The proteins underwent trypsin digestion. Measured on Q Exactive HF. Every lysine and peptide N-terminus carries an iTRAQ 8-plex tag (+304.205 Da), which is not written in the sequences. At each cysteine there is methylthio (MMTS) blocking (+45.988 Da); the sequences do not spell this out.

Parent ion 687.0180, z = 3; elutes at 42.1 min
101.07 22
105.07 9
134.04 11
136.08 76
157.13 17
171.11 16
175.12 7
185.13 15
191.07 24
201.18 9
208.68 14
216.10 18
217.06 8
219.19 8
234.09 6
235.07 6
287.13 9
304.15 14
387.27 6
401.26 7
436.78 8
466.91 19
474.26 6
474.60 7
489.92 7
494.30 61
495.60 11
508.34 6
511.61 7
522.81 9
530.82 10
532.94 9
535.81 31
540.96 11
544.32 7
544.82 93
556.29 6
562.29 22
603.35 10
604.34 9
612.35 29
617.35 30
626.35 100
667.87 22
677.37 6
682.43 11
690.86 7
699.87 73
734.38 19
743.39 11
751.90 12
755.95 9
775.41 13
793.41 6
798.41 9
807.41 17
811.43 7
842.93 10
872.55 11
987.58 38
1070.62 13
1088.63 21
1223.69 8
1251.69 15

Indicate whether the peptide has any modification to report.
Yes. Modification entry: oxidation on M9.

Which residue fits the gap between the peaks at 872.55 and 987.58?
The spacing comes out at 115.03. That corresponds to aspartate (D), residue mass 115.03.

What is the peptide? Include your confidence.
RVQLADTYM(ox)SQAALGD (prob. 99%)

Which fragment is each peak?
101.07 is imm Q, 134.04 is y1, 136.08 is imm Y, 157.13 is internal-LA-CO, 171.11 is internal-LG, 185.13 is internal-LA, 191.07 is y2, 216.10 is internal-SQ, 217.06 is internal-M(ox)S-H2O, 235.07 is internal-M(ox)S, 287.13 is internal-SQA, 304.15 is y3, 401.26 is b4^2, 436.78 is b5^2, 494.30 is b6^2, 535.81 is b7-H2O^2, 544.82 is b7^2, 617.35 is b8-H2O^2, 626.35 is b8^2, 690.86 is b9-H2O^2, 699.87 is b9^2, 734.38 is b10-H2O^2, 743.39 is b10^2, 798.41 is b11-H2O^2, 807.41 is b11^2, 842.93 is b12^2, 872.55 is b5, 987.58 is b6, 1070.62 is b7-H2O, 1088.63 is b7, 1223.69 is a8, 1251.69 is b8